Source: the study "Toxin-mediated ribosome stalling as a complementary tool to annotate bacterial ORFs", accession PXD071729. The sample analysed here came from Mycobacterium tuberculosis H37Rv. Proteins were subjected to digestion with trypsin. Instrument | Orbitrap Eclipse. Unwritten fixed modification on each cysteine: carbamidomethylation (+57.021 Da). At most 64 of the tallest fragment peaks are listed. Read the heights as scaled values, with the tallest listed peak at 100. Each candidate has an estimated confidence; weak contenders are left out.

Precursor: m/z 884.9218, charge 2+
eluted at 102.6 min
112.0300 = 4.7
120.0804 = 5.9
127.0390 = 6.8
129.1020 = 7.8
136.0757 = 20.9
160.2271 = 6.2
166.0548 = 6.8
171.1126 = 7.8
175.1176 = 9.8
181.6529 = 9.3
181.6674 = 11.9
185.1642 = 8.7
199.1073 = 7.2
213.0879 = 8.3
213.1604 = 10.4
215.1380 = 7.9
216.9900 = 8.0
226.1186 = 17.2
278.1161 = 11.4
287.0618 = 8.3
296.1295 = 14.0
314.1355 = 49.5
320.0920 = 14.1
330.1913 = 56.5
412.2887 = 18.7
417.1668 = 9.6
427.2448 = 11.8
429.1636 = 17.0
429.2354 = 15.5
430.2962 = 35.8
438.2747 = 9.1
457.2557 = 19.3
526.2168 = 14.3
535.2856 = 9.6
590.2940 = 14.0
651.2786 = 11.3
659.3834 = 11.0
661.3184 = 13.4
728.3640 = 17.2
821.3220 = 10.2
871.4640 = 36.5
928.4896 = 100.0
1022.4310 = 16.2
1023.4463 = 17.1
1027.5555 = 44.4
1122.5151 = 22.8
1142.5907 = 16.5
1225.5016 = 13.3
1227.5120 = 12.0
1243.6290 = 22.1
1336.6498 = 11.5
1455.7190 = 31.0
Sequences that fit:
1. PTDPDTDVGPLATEQGR - 99%
Mods: none; Bond coverage: 10 of 16; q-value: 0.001; Protein match: Succinate-semialdehyde dehydrogenase [NADP(+)] 1 (gabD1, P9WNX9); Residues: 297-313; Precursor neutral mass: 1767.829 Da; Peptide ends: one end was not made by the enzyme; Residues whose order the peaks leave open: P1-T2, P4-D5, P10-L11, T13-G16
Annotation: 928.49 y9, 314.14 b3, 1027.56 y10, 871.46 y8, 1455.72 y14, 1243.63 y12, 728.36 y14^2+, 429.16 int(TDPD), 1142.59 y11, 526.22 b5, 296.13 b3-18, 590.29 y5, 661.32 y6, 175.12 y1, 213.09 int(DP), 171.11 a2, 199.11 b2